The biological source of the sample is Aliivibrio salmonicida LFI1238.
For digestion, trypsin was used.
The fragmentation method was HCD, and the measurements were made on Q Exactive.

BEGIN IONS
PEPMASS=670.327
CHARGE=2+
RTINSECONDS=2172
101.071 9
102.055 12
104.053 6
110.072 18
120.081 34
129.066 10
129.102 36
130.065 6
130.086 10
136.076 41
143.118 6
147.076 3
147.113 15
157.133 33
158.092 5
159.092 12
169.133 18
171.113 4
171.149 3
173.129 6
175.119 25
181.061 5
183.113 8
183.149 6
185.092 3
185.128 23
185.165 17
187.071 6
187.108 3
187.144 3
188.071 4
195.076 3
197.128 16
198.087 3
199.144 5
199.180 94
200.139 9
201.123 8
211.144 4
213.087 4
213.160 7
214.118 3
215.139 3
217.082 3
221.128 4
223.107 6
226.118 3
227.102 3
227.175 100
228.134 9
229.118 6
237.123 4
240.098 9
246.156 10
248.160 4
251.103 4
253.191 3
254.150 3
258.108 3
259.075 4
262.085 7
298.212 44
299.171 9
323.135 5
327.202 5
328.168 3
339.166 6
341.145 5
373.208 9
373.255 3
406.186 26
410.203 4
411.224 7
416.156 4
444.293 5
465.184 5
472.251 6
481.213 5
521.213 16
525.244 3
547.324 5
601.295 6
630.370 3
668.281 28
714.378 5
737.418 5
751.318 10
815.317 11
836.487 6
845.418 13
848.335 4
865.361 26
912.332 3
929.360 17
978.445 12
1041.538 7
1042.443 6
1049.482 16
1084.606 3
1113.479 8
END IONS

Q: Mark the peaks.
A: 175.119 (y1+ +R), 246.156 (y2+ +A), 406.186 (y3+ +C[Carbamidomethyl]), 521.213 (y4+ +D), 668.281 (y5+ +F), 815.317 (y6+ +M[Oxidation]), 929.360 (y7+ +N), 465.184 (y7++), 1042.443 (y8+ +L), 1113.479 (y9+ +A), 227.175 (b2+ +LL), 298.212 (b3+ +A), 158.092 (y1-NH3+), 751.318 (y6-CH4SO+), 865.361 (y7-CH4SO+), 912.332 (y7-NH3+), 978.445 (y8-CH4SO+), 1049.482 (y9-CH4SO+), 199.180 (a2+), 299.171 (int ALN), 104.053 (imm(M)), 120.081 (imm(F))

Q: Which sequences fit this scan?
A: LLALNM[Oxidation]FDC[Carbamidomethyl]AR, probability 99%

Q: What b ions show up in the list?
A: b2 and b3.

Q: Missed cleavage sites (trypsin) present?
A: None.

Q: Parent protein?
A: asparagine synthase (glutamine-hydrolyzing) (asnB, B6EHL2), residues 378 to 388.